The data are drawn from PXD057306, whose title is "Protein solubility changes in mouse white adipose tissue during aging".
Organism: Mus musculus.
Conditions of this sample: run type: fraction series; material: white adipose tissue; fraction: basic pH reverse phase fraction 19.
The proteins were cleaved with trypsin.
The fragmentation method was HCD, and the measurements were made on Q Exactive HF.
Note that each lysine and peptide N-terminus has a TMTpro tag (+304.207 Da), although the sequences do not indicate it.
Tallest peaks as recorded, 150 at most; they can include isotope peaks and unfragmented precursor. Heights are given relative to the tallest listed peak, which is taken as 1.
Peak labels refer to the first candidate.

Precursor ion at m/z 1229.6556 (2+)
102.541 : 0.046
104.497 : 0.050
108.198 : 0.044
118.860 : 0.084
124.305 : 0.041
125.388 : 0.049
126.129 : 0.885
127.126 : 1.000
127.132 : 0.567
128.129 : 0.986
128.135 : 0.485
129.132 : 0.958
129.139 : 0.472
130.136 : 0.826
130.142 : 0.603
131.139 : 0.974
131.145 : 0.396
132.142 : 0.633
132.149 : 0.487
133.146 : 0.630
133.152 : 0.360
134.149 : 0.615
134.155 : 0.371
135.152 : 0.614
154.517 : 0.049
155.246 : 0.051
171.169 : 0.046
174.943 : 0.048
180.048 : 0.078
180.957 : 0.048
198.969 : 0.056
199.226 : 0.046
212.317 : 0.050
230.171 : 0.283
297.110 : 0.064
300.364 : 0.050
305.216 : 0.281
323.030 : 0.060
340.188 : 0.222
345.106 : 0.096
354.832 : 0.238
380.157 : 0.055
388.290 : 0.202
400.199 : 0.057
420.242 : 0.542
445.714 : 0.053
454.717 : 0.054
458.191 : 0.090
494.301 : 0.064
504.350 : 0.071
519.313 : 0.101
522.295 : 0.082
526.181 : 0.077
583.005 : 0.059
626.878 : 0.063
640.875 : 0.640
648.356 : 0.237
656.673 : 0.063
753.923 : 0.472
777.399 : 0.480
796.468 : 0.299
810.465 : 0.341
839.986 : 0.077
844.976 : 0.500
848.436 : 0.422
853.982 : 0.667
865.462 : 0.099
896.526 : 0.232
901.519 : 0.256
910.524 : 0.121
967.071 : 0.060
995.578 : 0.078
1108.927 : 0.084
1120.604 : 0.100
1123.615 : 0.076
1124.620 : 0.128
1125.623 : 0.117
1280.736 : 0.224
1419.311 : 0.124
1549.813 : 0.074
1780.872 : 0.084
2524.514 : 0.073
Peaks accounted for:
297.110  y2 +DY
526.181  y5 +GDG
420.242  b1 +D
519.313  b2 +V
648.356  b3 +E
777.399  b4 +E
848.436  b5 +A
1280.736  b6 +K
753.923  b8++ +PE
810.465  b9++ +L
853.982  b10++ +S
910.524  b11++ +L
967.071  b12++ +L
995.578  b13++ +G
844.976  b10-H2O++
901.519  b11-H2O++
340.188  internal PEL
345.106  internal GDGD
504.350  internal AK
305.216  tag ion
126.129  reporter ion
127.126  reporter ion
127.132  reporter ion
128.129  reporter ion
128.135  reporter ion
129.132  reporter ion
129.139  reporter ion
130.136  reporter ion
130.142  reporter ion
131.139  reporter ion
131.145  reporter ion
132.142  reporter ion
132.149  reporter ion
133.146  reporter ion
133.152  reporter ion
134.149  reporter ion
134.155  reporter ion
135.152  reporter ion
Peptide: DVEEAKPELSLLGDGDY
Confidence: 99%
Mods: only the fixed ones | Precursor error: +7.9 ppm | Source protein: Isoamyl acetate-hydrolyzing esterase 1 homolog (Iah1, Q9DB29) | Neutral mass: 2457.297 Da | Stretches of unproven order: P7-E8, D14-G15, D16-Y17